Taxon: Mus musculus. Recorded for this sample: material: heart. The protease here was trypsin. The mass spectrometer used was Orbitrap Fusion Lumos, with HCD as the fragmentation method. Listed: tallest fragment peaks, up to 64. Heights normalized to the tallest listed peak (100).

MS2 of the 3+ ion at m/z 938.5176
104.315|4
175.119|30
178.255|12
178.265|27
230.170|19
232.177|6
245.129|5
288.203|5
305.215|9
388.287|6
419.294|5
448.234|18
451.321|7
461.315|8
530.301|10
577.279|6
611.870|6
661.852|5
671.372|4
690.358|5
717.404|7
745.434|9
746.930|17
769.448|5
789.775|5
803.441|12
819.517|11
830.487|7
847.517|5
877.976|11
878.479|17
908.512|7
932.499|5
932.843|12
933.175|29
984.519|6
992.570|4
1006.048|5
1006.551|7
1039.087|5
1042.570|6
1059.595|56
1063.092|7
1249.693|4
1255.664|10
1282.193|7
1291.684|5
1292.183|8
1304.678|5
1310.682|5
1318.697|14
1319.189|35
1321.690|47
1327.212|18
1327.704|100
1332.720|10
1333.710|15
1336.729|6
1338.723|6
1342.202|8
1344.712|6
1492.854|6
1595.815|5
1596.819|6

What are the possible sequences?
(tmtpro)-RLC(cam)LPDFDK(tmtpro)QELLEC(cam)IR
ID confidence: high, 99%

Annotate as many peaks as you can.
175.12 y1, 288.20 y2, 305.22 whole tag, 448.23 y3, 461.32 b1, 530.30 b6++, 577.28 y4, 690.36 y5, 717.40 b3-NH3, 746.93 y9++, 803.44 y6, 819.52 a4, 830.49 b4-NH3, 847.52 b4, 877.98 y11++, 878.48 y11++ isotope, 932.50 y7, 932.84 precursor-NH3+++, 933.18 precursor-NH3+++ isotope, 1006.05 b11++, 1006.55 b11++ isotope, 1042.57 b6-NH3, 1059.60 b6, 1304.68 b8-NH3, 1321.69 b8, 1492.85 y9

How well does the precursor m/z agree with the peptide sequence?
The m/z calculates to 938.5148, so the error is +3.0 ppm.

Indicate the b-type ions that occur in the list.
b1, b4, b6, b8 and b11.